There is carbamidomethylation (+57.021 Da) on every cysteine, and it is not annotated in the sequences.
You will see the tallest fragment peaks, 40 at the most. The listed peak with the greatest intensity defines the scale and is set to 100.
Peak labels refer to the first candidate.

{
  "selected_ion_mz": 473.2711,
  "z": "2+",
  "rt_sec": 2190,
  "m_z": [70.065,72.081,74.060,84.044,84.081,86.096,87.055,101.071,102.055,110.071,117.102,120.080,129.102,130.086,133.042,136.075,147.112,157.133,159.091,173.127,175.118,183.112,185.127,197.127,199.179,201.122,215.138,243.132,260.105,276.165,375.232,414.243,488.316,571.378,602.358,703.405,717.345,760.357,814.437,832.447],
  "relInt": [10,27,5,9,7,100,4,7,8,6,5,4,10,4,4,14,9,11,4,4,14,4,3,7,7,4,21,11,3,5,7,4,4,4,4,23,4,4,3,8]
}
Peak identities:
- y1 +R, 175.12
- y2 +T, 276.17
- y3 +V, 375.23
- y4 +L, 488.32
- y5 +N, 602.36
- y6 +T, 703.41
- y7 +E, 832.45
- b2 +IE, 243.13
- y7-H2O, 814.44
- a2, 215.14
- internal VT-CO, 173.13
- internal VT-H2O, 183.11
- internal VT, 201.12
- imm V, 72.08
- imm T, 74.06
- imm E-H2O, 84.04
- imm L/I, 86.10
- imm N, 87.06
- imm E, 102.06
Sequences that fit:
* IETNLVTR 0.99
Modified residues: none; Calculated mass: 944.5291 Da; Precursor mass error: -1.5 ppm; Matched intensity: 67%; Cleavages seen: 7 of 7; Protein match: Envoplakin a (evpla, A0A671YGU6); Protein's organism: Sparus aurata; Precursor neutral mass: 944.528 Da; Residues the ladder does not order: none

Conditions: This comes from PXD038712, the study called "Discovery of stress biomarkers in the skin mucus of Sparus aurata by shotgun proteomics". Origin (species): Sparus aurata. Experimental condition: material: skin mucus; treatment: repeated net-handling. The proteins underwent trypsin digestion. Acquisition instrument: Q Exactive.